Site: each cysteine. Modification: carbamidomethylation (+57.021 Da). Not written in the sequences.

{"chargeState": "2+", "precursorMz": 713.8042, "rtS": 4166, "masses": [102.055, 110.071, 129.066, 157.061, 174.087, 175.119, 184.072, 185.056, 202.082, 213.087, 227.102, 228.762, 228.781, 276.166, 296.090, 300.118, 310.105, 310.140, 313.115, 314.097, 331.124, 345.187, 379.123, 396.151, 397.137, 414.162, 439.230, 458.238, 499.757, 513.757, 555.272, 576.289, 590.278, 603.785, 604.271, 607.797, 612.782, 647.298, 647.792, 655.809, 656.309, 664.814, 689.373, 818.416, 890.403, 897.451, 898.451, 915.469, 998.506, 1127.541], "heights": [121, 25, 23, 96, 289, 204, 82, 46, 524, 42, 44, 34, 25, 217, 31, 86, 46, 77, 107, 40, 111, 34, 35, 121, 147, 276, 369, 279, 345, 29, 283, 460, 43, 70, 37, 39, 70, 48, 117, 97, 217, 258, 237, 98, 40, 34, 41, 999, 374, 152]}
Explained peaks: imm. E = 102.055, imm. H = 110.071, a2 = 174.087, y1 = 175.119, b2-H2O = 184.072, b2-NH3 = 185.056, b2 = 202.082, internal PE = 227.102, y2 = 276.166, b3-H2O = 313.115, b3-NH3 = 314.097, b3 = 331.124, y5++ = 345.187, b4-H3PO4 = 414.162, y3 = 439.230, y7++ = 458.238, y8-H3PO4++ = 499.757, y4 = 576.289, y10-H3PO4++ = 607.797, p-H3PO4++ = 664.814, y5 = 689.373, y6 = 818.416, b8-H3PO4 = 890.403, y7-H2O = 897.451, y7 = 915.469, y8-H3PO4 = 998.506, y9-H3PO4 = 1127.541
Peptide candidates:
- NSET(ph)PELHYTR, 99%
Calculated monoisotopic mass: 1425.5926 Da
Source protein: Calcineurin-interacting protein 2 (cnp-2, Q9U2D6)
Location: 618-628
Neutral mass: 1425.594 Da

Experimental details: Sample origin: Caenorhabditis elegans. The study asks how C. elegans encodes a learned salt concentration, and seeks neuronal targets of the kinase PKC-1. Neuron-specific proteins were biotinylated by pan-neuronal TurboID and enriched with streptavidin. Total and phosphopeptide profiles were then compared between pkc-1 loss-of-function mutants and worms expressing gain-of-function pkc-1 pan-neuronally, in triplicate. Sample details: material: whole animals, neuronal proteins labelled by TurboID; genotype: pkc-1(nj3) loss of function; pan-neuronal TurboID; time: young adult; extract: streptavidin-enriched proteins, phosphopeptides. Proteins were proteolysed with trypsin. Fragmentation: HCD; instrument: Q Exactive HF.